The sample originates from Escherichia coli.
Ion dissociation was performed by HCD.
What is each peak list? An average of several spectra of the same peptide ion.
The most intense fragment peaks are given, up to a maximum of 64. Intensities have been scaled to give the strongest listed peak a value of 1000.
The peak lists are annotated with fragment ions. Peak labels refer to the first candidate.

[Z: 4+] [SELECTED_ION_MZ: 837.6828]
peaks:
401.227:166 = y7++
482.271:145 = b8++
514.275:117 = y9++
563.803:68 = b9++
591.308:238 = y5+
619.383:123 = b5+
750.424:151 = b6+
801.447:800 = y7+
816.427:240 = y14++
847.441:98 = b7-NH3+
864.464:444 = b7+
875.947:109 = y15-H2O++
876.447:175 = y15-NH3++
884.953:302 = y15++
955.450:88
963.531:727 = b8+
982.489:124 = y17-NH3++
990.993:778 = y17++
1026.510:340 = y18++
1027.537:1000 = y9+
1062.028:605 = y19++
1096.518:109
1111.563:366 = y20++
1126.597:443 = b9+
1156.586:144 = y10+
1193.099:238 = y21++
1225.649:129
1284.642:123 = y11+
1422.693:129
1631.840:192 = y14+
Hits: {"KLYTLMNVYVAAPDHPIHQEPEPLSEVTR": 0.99}
Modifications: none
Theoretical neutral mass: 3346.7020 Da
Organism: Escherichia coli
Residues whose order the peaks leave open: K1-L5, P13-D14, P16-H18, P21-E22, P23-L24, S25-R29